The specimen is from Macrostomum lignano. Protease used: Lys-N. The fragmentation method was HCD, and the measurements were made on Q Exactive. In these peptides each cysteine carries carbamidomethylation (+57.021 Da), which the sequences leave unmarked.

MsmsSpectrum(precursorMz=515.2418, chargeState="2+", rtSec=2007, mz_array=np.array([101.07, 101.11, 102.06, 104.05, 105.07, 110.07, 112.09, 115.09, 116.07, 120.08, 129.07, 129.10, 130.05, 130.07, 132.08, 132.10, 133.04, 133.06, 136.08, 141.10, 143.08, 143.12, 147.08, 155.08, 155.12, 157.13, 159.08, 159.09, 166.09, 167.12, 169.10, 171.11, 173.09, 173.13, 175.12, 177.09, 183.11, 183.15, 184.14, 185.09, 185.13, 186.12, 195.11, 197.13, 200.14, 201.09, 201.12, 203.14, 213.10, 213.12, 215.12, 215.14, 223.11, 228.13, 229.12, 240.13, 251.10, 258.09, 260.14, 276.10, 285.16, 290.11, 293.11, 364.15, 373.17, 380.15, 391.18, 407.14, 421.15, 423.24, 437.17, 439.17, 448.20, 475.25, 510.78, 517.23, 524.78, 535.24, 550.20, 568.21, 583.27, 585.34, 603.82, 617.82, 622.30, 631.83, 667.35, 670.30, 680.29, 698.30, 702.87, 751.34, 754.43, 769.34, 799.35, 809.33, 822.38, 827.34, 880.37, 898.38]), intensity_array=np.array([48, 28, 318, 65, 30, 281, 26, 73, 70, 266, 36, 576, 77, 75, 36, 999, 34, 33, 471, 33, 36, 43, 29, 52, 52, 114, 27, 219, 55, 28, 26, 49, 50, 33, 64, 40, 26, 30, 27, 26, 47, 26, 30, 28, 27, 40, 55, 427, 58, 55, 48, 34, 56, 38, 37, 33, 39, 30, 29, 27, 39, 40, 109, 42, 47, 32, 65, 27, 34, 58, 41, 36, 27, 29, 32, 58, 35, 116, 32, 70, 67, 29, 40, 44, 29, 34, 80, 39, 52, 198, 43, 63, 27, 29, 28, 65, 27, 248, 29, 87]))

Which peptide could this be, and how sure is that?
KMMGSYEAL, probability 99%

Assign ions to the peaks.
- y1, 132.10
- y2, 203.14
- b2, 260.14
- b3, 391.18
- b4, 448.20
- b5, 535.24
- b6, 698.30
- b7, 827.34
- b8, 898.38
- y2-H2O, 185.13
- b3-H2O, 373.17
- b5-H2O, 517.23
- b6-H2O, 680.29
- b7-H2O, 809.33
- b8-H2O, 880.37
- a1, 101.11
- a6, 670.30
- a7, 799.35
- int MGS-H2O, 258.09
- int MGS, 276.10
- int YEA, 364.15
- int SYE, 380.15
- int MMGS, 407.14
- int GSYE, 437.17
- int MGSY, 439.17
- imm(E), 102.06
- imm(M), 104.05
- imm(Y), 136.08

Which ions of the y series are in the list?
y1 and y2.

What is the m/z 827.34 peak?
The signal at m/z 827.34 is annotated b7: the first 7 residues (KMMGSYE), charge 1+.

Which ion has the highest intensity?
For m/z 132.10, the assignment is y1: the last residue (L), charge 1+.